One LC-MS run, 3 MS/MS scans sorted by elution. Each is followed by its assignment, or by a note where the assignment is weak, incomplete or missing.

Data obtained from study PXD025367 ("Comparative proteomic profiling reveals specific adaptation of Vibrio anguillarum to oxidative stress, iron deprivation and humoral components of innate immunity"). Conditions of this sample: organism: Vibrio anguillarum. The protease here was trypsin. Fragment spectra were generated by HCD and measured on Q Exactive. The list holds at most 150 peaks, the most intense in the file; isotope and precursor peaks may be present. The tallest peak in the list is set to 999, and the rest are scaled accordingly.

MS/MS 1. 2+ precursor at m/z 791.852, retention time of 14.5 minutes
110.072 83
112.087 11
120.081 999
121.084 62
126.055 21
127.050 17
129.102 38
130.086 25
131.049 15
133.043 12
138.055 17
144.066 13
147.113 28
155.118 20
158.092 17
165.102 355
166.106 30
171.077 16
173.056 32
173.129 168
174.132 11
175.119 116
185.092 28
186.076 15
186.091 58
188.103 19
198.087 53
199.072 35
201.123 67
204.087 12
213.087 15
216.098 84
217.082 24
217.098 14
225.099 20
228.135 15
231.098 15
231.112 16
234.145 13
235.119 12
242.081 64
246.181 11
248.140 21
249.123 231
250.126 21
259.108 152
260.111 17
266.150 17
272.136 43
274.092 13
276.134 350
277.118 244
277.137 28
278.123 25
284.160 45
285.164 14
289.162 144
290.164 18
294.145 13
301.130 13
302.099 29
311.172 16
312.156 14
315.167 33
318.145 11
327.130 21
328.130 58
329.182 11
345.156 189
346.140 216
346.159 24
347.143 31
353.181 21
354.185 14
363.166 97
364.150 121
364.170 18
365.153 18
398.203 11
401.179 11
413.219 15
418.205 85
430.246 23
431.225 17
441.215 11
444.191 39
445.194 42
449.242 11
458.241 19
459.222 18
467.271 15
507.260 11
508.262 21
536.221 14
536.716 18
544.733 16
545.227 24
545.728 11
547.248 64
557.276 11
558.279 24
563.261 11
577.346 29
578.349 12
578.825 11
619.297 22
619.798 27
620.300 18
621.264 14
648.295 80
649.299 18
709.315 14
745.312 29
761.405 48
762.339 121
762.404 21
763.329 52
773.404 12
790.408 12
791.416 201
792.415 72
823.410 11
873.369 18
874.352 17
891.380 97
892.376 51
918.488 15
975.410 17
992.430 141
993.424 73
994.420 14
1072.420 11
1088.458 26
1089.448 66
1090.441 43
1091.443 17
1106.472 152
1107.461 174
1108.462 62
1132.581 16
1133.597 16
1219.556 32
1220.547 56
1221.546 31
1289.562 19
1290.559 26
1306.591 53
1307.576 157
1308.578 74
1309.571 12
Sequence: FQSIN[Deamidated]TENTEENR [moderate, 75%] or none of these [very weak, 25%]
Neutral mass: 1581.689 Da
Assigned peaks: 120.08 F immonium, 276.13 b2, 346.14 b3-17, 345.16 b3-18, 1107.46 y9, 173.13 SI-28 internal, 1307.58 y11, 259.11 b2-17, 289.16 y2, 992.43 y8, 762.34 y6, 175.12 y1, 363.17 b3, 891.38 y7, 418.21 y3, 216.10 QS internal, 648.30 y5, 1308.58 y11 isotope, 993.42 y8 isotope, 201.12 SI internal, 1089.45 y9-18, 547.25 y4, 1108.46 y9 isotope, 121.08 F immonium isotope, 1220.55 y10, 198.09 QS-18 internal, 892.38 y7 isotope, 272.14 y2-17, 199.07 N[Deamidated]T-18 internal, 1221.55 y10 isotope, 347.14 b3-17 isotope, 745.31 y6-17, 277.14 b2 isotope, 1290.56 y11-18 isotope, 346.16 b3-18 isotope, 217.08 N[Deamidated]T internal, 545.23 y9-18^2, 248.14 a2, 458.24 b4-18, 1289.56 y11-18, 188.10 QS-28 internal, 364.17 b3 isotope, 290.16 y2 isotope, 873.37 y7-18, 459.22 b4-17, 649.30 y5 isotope, 260.11 b2-17 isotope, 874.35 y7-17, 975.41 y8-17, 158.09 y1-17, 311.17 QSI-18 internal, 213.09 TE-18 internal, 231.10 TE internal, 709.32 y12-18^2, 994.42 y8 2nd isotope, 1309.57 y11 2nd isotope, 174.13 SI-28 internal isotope, 112.09 R-17 immonium, 401.18 y3-17, 545.73 y9-18^2 isotope, 329.18 QSI internal

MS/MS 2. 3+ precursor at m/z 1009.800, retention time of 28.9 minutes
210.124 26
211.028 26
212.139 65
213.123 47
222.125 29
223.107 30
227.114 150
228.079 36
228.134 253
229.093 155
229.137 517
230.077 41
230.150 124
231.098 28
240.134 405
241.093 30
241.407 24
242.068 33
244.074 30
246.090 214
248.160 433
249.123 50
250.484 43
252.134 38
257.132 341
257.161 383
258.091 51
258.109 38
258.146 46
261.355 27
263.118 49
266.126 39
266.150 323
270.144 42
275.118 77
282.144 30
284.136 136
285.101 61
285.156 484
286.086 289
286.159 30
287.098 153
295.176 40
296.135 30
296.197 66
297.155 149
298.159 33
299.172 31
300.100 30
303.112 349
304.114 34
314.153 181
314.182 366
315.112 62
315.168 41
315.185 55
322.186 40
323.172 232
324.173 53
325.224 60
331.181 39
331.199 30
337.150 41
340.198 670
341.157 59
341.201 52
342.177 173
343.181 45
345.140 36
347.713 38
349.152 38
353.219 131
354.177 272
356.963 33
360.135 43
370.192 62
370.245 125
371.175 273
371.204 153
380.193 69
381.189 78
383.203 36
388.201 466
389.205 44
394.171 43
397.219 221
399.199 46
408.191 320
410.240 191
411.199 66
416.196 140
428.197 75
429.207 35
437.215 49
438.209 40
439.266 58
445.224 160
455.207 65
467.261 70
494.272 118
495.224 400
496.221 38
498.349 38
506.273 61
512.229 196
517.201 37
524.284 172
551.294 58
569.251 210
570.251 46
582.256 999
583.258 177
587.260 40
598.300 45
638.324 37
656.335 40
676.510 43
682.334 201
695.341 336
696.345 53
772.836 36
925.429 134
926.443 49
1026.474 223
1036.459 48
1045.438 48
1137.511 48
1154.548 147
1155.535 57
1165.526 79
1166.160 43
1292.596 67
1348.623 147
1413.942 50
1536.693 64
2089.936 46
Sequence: GMGGLGGGLGSLGGGDFTSTGHQTTQ[Deamidated]ISSC[Carbamidomethyl]TK [strong, 90%]
Intensity explained: 43% | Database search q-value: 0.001 | Neutral mass: 3026.378 Da
Assigned peaks: 582.26 y5, 285.16 GGLG internal, 388.20 a5, 248.16 y2, 240.13 LGS-18 internal, 495.22 y4, 303.11 b4, 695.34 y6, 408.19 y3, 228.13 GGL internal, 1026.47 y9, 246.09 b3, 569.25 b8-18, 682.33 b9-18, 512.23 b7-18, 583.26 y5 isotope, 287.10 GGGD internal, 1348.62 y12, 416.20 b5, 925.43 y8, 230.15 y2-18, 275.12 a4, 455.21 b6-18, 1536.69 y14, 285.10 b4-18, 696.35 y6 isotope, 1137.51 y10-17, 570.25 b8-18 isotope, 258.15 LGS internal, 389.21 a5 isotope, 315.17 GLGS internal, 230.08 GGD internal, 587.26 b8, 228.08 b3-18, 304.11 b4 isotope, 286.16 GGLG internal isotope, 296.14 TGH internal

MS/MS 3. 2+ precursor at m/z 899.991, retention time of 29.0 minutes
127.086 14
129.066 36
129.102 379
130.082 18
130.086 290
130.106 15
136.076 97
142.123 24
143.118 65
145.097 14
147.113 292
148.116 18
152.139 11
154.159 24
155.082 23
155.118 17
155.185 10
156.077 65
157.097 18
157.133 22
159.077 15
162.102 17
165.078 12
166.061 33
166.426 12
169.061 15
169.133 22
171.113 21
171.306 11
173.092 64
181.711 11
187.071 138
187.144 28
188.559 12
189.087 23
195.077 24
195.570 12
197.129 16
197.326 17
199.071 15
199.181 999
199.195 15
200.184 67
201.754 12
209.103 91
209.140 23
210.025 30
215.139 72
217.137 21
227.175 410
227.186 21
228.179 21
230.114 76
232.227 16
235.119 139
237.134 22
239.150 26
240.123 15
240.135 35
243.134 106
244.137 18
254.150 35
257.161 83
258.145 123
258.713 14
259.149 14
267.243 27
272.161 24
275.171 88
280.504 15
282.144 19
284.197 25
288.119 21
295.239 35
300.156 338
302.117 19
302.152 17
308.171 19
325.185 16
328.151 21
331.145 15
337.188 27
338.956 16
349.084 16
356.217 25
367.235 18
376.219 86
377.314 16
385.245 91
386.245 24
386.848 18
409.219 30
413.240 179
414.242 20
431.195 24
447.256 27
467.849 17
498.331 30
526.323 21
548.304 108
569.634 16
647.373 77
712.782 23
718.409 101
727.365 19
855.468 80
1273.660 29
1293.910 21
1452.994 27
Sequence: IIEGLMSTVHAVTATQK [very strong, 99%]
Intensity explained: 78% | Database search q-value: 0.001 | Neutral mass: 1797.967 Da
Assigned peaks: 199.18 a2, 227.18 b2, 129.10 y1-18, 300.16 IEG internal, 147.11 y1, 130.09 y1-17, 413.24 b4, 187.07 EG internal, 258.15 y2-17, 548.30 y5, 243.13 IE internal, 718.41 y7, 209.10 HA internal, 385.25 a4, 275.17 y2, 376.22 y3, 257.16 y2-18, 855.47 y8, 647.37 y6, 230.11 TQ internal, 215.14 IE-28 internal, 200.18 a2 isotope, 143.12 GL-28 internal, 173.09 TA internal, 254.15 AVT-18 internal, 409.22 TVHA internal, 498.33 a5, 1273.66 y12, 447.26 y4, 356.22 b3, 272.16 AVT internal, 386.25 a4 isotope, 431.20 EGLM internal, 209.14 VH-28 internal, 189.09 ST internal, 155.08 TA-18 internal, 237.13 VH internal, 228.18 b2 isotope, 171.11 GL internal, 526.32 b5, 414.24 b4 isotope, 308.17 VHA internal, 282.14 IEG-18 internal, 244.14 IE internal isotope, 148.12 y1 isotope, 302.15 GLM internal, 159.08 EG-28 internal, 130.11 y1-18 isotope, 169.06 EG-18 internal, 145.10 TA-28 internal, 259.15 y2-17 isotope